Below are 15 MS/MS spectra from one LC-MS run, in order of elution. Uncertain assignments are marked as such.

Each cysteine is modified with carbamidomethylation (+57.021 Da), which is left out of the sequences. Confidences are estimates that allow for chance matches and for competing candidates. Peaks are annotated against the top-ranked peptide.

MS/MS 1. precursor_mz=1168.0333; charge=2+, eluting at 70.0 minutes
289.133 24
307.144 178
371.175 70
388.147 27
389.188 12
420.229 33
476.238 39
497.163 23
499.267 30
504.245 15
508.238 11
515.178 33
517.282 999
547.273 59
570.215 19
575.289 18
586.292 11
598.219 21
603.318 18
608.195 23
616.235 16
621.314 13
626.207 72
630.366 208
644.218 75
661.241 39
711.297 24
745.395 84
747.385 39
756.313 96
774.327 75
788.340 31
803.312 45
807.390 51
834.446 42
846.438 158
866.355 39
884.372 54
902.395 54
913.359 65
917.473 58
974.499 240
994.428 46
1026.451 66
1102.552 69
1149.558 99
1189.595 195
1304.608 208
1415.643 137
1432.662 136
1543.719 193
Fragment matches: 307.144 = y2; 420.229 = y3; 517.282 = y4; 630.366 = y5; 745.395 = y6; 846.438 = y7; 917.473 = y8; 974.499 = y9; 1102.552 = y10; 1189.595 = y11; 1304.608 = y12; 1432.662 = y13; 661.241 = b7; 774.327 = b8; 902.395 = b9; 289.133 = y2-18; 499.267 = y4-18; 586.292 = y11-18^2+; 1415.643 = y13-17; 1543.719 = y14-17; 515.178 = b6-17; 644.218 = b7-17; 756.313 = b8-18; 884.372 = b9-18; 371.175 = PIC internal; 388.147 = SGNE internal
Leading candidate: GTDSGNELQQDSQGATDIPICK at M+1, probability 98%
Modifications: only the fixed ones | Intensity explained: 79% | Cleavages seen: 14 of 21 | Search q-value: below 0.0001

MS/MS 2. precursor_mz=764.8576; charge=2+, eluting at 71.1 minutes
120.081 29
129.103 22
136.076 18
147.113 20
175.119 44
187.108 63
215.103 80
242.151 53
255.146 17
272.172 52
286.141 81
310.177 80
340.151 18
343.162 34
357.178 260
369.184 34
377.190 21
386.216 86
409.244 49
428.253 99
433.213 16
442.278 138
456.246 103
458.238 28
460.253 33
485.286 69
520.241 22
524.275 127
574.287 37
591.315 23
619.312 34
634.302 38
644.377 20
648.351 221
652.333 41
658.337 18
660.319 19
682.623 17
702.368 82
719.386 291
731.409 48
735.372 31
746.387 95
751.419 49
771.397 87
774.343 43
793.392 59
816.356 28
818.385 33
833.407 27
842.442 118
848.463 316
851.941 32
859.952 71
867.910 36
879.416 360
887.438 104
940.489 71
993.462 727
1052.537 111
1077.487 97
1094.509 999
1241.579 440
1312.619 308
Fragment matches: 175.119 = y1; 272.172 = y2; 386.216 = y3; 485.286 = y4; 648.351 = y5; 719.386 = y6; 879.416 = y7; 993.462 = y8; 1094.509 = y9; 1241.579 = y10; 1312.619 = y11; 215.103 = b2; 286.141 = b3; 433.213 = b4; 255.146 = y2-17; 1077.487 = y9-17; 187.108 = a2; 120.081 = imm. F; 136.076 = imm. Y
Leading candidate: DVAFTNCAYVNPR at M+2, probability 99%
Modifications: only the fixed ones | Intensity explained: 59% | Cleavages seen: 11 of 12 | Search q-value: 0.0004

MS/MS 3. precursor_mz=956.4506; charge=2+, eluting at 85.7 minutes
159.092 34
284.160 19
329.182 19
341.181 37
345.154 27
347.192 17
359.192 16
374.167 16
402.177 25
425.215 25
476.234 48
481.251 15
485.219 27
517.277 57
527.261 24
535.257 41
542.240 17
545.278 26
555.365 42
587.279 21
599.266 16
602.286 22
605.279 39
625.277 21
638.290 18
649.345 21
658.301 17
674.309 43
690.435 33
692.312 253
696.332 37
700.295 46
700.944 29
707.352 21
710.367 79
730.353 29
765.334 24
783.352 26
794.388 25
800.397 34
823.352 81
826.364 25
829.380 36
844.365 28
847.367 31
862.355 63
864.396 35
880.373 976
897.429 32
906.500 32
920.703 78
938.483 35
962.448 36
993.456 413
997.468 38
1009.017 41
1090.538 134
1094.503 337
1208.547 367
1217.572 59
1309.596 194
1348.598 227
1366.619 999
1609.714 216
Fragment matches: 347.192 = y3; 476.234 = y4; 605.279 = y5; 692.312 = y6; 823.352 = y7; 880.373 = y8; 993.456 = y9; 1094.503 = y10; 1208.547 = y11; 1309.596 = y12; 1366.619 = y13; 1609.714 = y15; 359.192 = b4; 545.278 = b5; 329.182 = y3-18; 862.355 = y8-18; 1348.598 = y13-18; 847.367 = y16-17^2+; 284.160 = b3-18; 341.181 = b4-18; 527.261 = b5-18; 517.277 = a5; 345.154 = TGW internal; 374.167 = GTNT internal; 402.177 = TGWG internal; 159.092 = imm. W
Leading candidate: VTTGWGTNTIGMSEEEAK at M+1, probability 99%
Modifications: none | Intensity explained: 77% | Cleavages seen: 13 of 17 | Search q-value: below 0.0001

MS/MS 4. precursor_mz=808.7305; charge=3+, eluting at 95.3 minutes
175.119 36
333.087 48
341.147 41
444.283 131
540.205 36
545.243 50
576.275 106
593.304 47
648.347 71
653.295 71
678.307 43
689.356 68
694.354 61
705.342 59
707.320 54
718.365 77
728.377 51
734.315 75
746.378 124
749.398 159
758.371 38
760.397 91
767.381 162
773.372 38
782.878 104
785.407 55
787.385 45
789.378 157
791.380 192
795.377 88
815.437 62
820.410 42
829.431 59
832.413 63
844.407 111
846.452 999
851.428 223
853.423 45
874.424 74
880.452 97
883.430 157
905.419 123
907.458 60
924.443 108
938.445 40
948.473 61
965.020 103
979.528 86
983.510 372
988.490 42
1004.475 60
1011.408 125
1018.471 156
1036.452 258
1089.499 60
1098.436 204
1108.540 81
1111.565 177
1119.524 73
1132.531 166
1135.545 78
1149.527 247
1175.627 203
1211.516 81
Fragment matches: 175.119 = y1; 648.347 = y6; 749.398 = y7; 846.452 = y8; 983.510 = y9; 1111.565 = y10; 883.430 = y15^2+; 333.087 = b3; 545.243 = b5; 795.377 = b7; 924.443 = b8; 789.378 = b13^2+; 1089.499 = b19^2+; 829.431 = y8-17; 851.428 = y15-64^2+; 874.424 = y15-18^2+
Leading candidate: DGCVLLHEM[+15.9949]QIQHPTASMIAR at M+1, probability 99%
Modifications: oxidation on M9 | Intensity explained: 39% | Cleavages seen: 12 of 20 | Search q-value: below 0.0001

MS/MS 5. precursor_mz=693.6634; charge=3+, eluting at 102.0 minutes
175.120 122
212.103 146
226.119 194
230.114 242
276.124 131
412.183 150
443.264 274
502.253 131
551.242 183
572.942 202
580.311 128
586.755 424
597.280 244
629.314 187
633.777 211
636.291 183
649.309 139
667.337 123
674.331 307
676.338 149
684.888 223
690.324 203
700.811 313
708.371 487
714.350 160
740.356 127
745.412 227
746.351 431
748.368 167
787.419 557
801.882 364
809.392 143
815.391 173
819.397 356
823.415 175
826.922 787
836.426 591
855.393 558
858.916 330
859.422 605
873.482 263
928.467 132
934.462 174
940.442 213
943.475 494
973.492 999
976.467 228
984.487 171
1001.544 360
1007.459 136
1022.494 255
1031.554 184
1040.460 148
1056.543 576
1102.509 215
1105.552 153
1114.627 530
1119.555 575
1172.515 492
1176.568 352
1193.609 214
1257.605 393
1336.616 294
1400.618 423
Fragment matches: 745.412 = y7; 1007.459 = y9; 1257.605 = y11; 629.314 = y11^2+; 746.351 = y13^2+; 858.916 = y15^2+; 230.114 = b3; 943.475 = y9-64; 1193.609 = y11-64; 801.882 = y14-17^2+; 826.922 = y15-64^2+; 212.103 = b3-18; 859.422 = y15^2+ 13C
Leading candidate: AASMPQYAHLM[+15.9949]DEAVEVAK at M+2, probability 55%

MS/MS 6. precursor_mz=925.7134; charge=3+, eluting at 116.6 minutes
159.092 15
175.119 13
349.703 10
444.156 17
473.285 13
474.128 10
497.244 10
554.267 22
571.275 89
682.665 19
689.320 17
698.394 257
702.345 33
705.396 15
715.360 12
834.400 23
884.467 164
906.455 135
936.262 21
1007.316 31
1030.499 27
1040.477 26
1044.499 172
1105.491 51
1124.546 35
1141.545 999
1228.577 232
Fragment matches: 175.119 = y1; 473.285 = y4; 698.394 = y6; 349.703 = y6^2+; 884.467 = y8; 1044.499 = y9; 1141.545 = y10; 571.275 = y10^2+; 1228.577 = y11; 474.128 = b4-17; 1007.316 = b9-18; 444.156 = PCGE internal; 159.092 = imm. W
Leading candidate: QCSDESCSAFGEWSPCGEPQQGLR at M+3, probability 90%
Modifications: only the fixed ones | Intensity explained: 82% | Cleavages seen: 7 of 23 | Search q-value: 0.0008

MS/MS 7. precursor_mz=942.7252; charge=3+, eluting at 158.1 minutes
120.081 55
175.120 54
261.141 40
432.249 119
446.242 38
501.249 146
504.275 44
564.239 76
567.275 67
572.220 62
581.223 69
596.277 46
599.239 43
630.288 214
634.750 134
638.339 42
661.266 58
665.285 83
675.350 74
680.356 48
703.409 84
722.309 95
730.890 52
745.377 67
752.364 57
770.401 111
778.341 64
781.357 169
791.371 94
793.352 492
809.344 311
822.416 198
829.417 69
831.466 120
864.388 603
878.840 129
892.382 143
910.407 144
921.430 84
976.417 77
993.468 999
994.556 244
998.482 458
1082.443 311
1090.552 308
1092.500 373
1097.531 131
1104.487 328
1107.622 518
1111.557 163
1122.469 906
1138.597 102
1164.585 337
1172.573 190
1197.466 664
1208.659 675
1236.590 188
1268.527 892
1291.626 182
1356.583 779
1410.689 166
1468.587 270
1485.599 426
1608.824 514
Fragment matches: 175.120 = y1; 501.249 = y3; 630.288 = y4; 793.352 = y5; 864.388 = y6; 1122.469 = y8; 1356.583 = y10; 1485.599 = y11; 564.239 = b4; 665.285 = b5; 722.309 = b6; 809.344 = b7; 910.407 = b8; 1082.443 = b10; 1197.466 = b11; 599.239 = b11^2+; 1268.527 = b12; 634.750 = b12^2+; 1468.587 = b14; 976.417 = y7-17; 892.382 = b8-18; 661.266 = b13-18^2+; 120.081 = imm. F
Leading candidate: RYDETGSTGDDAAESFEEAYEYYR at M+2, probability 99%
Modifications: none | Intensity explained: 47% | Cleavages seen: 16 of 23 | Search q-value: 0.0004

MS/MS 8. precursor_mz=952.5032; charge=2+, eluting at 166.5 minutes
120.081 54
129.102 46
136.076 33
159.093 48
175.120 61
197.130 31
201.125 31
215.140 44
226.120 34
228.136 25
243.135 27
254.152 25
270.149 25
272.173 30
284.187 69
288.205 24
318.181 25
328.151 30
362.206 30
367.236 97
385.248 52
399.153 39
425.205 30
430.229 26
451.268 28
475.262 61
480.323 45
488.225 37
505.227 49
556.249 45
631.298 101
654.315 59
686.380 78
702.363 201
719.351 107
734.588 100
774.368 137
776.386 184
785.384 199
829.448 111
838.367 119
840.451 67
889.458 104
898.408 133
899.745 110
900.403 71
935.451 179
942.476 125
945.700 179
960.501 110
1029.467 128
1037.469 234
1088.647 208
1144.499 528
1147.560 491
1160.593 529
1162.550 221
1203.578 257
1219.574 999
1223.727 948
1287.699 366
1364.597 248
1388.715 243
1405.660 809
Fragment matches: 362.206 = y3; 719.351 = y6; 1162.550 = y10; 1219.574 = y11; 1405.660 = y12; 385.248 = b4; 129.102 = y1-18; 829.448 = y7-18; 367.236 = b4-18; 480.323 = b5-18; 159.093 = imm. W
Leading candidate: GILTLWGGEEKDELTNK at M+1, probability 60%

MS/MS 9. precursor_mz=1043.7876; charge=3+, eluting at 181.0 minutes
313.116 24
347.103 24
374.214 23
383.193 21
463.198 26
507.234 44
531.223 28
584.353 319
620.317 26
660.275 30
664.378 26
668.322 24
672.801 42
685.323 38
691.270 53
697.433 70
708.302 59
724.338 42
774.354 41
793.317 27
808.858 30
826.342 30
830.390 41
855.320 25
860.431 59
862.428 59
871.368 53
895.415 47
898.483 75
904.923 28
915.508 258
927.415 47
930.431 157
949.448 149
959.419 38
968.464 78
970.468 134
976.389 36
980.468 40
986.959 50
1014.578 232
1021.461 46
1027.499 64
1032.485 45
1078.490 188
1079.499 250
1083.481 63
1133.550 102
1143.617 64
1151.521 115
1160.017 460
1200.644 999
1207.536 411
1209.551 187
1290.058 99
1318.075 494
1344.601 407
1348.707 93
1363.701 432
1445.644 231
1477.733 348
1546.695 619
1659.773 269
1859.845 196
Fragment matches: 507.234 = y4; 620.317 = y5; 862.428 = y7; 949.448 = y8; 1078.490 = y9; 1207.536 = y10; 1344.601 = y11; 672.801 = y11^2+; 1445.644 = y12; 1546.695 = y13; 1659.773 = y14; 830.390 = y14^2+; 1859.845 = y16; 930.431 = y16^2+; 1160.017 = y20^2+; 1209.551 = y21^2+; 1318.075 = y23^2+; 313.116 = b4-18; 347.103 = CAD internal; 1079.499 = y9 13C
Leading candidate: GDGTYGCVCADIAEITTHEESNQITCAR at M+1, probability 99%
Modifications: only the fixed ones | Intensity explained: 48% | Cleavages seen: 14 of 27 | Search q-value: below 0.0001

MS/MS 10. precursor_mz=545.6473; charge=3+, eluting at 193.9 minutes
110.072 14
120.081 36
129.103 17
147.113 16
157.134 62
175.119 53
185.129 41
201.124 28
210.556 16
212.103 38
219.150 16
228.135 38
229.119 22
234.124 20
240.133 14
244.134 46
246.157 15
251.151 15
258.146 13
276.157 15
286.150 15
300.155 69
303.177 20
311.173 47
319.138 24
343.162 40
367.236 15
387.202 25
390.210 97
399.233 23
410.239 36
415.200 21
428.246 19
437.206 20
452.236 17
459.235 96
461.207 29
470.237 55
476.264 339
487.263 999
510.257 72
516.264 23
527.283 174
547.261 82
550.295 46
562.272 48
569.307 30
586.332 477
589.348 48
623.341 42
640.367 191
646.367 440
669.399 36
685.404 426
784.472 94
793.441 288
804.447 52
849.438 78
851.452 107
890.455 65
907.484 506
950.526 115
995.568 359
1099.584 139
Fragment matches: 175.119 = y1; 303.177 = y3; 390.210 = y4; 487.263 = y5; 244.134 = y5^2+; 586.332 = y6; 685.404 = y7; 784.472 = y8; 995.568 = y10; 185.129 = b2; 300.155 = b3; 527.283 = b5; 640.367 = b6; 851.452 = b8; 950.526 = b9; 286.150 = y3-17; 470.237 = y5-17; 569.307 = y6-17; 510.257 = b5-17; 623.341 = b6-17; 157.134 = a2; 201.124 = LD-28 internal; 212.103 = PN internal; 228.135 = IN internal; 229.119 = LD internal; 311.173 = PNV internal; 343.162 = DIN internal; 410.239 = PNVV internal
Leading candidate: ALDINLPNVVVPSAGR, probability 99%
Modifications: none | Mass error: +3.0 ppm | Intensity explained: 59% | Cleavages seen: 11 of 15 | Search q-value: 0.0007

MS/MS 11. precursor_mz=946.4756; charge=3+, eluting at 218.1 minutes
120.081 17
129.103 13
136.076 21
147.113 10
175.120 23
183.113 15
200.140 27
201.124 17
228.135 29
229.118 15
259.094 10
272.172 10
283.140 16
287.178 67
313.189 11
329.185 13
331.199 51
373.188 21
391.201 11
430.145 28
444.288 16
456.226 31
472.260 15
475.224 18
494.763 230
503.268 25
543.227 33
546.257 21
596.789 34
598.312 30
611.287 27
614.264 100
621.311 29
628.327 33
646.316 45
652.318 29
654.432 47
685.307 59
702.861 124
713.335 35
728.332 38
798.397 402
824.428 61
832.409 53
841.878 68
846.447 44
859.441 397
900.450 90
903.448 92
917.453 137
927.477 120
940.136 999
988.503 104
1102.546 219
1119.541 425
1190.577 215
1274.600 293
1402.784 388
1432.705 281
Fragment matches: 175.120 = y1; 287.178 = y4^2+; 988.503 = y8; 494.763 = y8^2+; 646.316 = y11^2+; 702.861 = y12^2+; 859.441 = y15^2+; 229.118 = b2; 1119.541 = b9; 1190.577 = b10; 652.318 = b11^2+; 1432.705 = b12; 900.450 = y7-17; 1274.600 = y11-17; 824.428 = b7-17; 201.124 = a2; 940.136 = precursor-18^3+; 136.076 = imm. Y
Leading candidate: EVVDRELYDALEISTDATQDEIRR at M+1, probability 90%
Modifications: none | Intensity explained: 59% | Cleavages seen: 9 of 23 | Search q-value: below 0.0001

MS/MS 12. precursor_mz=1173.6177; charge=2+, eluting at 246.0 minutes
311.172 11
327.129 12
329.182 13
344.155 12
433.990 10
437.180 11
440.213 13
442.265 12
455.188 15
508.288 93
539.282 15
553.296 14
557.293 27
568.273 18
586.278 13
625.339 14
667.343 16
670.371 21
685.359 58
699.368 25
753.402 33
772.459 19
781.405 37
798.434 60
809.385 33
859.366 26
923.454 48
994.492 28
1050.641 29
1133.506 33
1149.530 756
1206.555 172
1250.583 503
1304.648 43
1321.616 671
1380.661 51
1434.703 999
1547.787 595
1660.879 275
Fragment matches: 508.288 = y4; 809.385 = y6; 1149.530 = y9; 1250.583 = y10; 1321.616 = y11; 1434.703 = y12; 1547.787 = y13; 1660.879 = y14; 557.293 = b5; 685.359 = b6; 798.434 = b7; 539.282 = b5-18; 667.343 = b6-18; 781.405 = b7-17; 311.172 = SQL-18 internal; 329.182 = SQL internal; 344.155 = QSQ internal; 442.265 = SQLI internal
Leading candidate: LVEQSQLILATPENWDFVSR at M+1, probability 99%
Modifications: none | Intensity explained: 87% | Cleavages seen: 9 of 19 | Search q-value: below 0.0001

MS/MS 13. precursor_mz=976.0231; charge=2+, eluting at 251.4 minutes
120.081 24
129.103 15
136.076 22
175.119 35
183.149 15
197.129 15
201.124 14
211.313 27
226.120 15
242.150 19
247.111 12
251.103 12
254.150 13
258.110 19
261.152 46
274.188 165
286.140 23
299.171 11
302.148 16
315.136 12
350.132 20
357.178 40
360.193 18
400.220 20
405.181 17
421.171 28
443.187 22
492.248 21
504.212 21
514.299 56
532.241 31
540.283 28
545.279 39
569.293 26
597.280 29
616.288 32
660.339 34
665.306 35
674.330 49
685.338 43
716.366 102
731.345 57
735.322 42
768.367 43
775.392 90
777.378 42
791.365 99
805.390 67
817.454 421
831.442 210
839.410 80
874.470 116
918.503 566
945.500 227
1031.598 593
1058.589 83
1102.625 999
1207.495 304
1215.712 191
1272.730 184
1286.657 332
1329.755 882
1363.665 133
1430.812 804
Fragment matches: 175.119 = y1; 274.188 = y2; 817.454 = y7; 918.503 = y8; 1031.598 = y9; 1102.625 = y10; 1215.712 = y11; 1272.730 = y12; 1329.755 = y13; 1430.812 = y14; 242.150 = b3; 357.178 = b4; 735.322 = b8; 286.140 = AVD internal; 299.171 = GGLA internal; 120.081 = imm. F; 136.076 = imm. Y
Leading candidate: AAVDYTGGLAITPAFLDVR at M+1, probability 99%
Modifications: none | Intensity explained: 64% | Cleavages seen: 12 of 18 | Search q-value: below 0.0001

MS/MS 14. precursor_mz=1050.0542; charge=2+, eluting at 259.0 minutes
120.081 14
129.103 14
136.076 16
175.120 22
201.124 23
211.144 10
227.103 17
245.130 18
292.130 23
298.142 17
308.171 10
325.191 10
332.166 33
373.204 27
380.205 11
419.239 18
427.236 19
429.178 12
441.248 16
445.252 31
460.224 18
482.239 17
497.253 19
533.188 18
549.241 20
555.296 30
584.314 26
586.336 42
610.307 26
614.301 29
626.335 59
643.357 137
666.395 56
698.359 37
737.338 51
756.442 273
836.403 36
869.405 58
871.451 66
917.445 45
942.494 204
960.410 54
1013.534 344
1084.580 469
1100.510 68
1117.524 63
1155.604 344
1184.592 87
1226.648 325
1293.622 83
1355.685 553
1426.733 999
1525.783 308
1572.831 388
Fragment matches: 175.120 = y1; 586.336 = y6; 643.357 = y7; 756.442 = y8; 871.451 = y9; 942.494 = y10; 1013.534 = y11; 1084.580 = y12; 1155.604 = y13; 1226.648 = y14; 1355.685 = y15; 1426.733 = y16; 1525.783 = y17; 201.124 = b2; 332.166 = b3; 445.252 = b4; 626.335 = y7-17; 427.236 = b4-18; 555.296 = b5-18; 325.191 = IGPG internal
Leading candidate: SLMLQVAEAAAAADIGPGASVR at M+1, probability 99%
Modifications: none | Intensity explained: 75% | Cleavages seen: 16 of 21 | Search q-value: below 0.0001

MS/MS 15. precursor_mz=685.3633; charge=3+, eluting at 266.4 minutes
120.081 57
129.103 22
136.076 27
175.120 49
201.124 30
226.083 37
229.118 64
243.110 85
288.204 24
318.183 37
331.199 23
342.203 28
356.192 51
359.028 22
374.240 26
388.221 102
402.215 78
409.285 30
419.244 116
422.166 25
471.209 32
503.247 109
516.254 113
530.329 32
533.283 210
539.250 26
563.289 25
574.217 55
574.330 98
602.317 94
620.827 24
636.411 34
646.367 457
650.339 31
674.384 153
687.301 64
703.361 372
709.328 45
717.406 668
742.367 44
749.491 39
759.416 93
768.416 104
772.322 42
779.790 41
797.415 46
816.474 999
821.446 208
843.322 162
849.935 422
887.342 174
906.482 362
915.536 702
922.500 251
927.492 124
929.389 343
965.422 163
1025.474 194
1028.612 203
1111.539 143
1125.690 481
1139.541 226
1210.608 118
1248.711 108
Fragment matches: 175.120 = y1; 419.244 = y3; 533.283 = y4; 646.367 = y5; 717.406 = y6; 816.474 = y7; 915.536 = y8; 1028.612 = y9; 1125.690 = y10; 768.416 = y14^2+; 849.935 = y15^2+; 906.482 = y16^2+; 243.110 = b2; 356.192 = b3; 929.389 = b8; 1139.541 = b10; 402.215 = y3-17; 516.254 = y4-17; 759.416 = y14-18^2+; 226.083 = b2-17; 1111.539 = a10; 409.285 = PLVV internal; 120.081 = imm. F; 136.076 = imm. Y
Leading candidate: NQIYTTADPLVVAINPFR plus a sodium ion in place of a proton (+21.982 Da), site not determined, probability 90%

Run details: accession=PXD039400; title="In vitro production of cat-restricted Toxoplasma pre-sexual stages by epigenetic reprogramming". The study's record names Homo sapiens and Toxoplasma gondii RH. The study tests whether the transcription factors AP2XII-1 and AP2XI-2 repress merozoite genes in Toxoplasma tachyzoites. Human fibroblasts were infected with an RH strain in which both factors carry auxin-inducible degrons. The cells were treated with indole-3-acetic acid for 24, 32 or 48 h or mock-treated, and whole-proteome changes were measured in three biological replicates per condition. Recorded for this sample: strain: RH AP2XII-1 mAID / AP2XI-2 mAID; material: infected human foreskin fibroblast cells; genotype: AP2XII-1 and AP2XI-2 conditional double knockdown (auxin-inducible degron); treatment: indole-3-acetic acid (AP2 depletion); time: 48 h; medium: DMEM with 10% fetal bovine serum. Proteins were digested with trypsin. Tandem mass spectra were obtained on Q Exactive HF.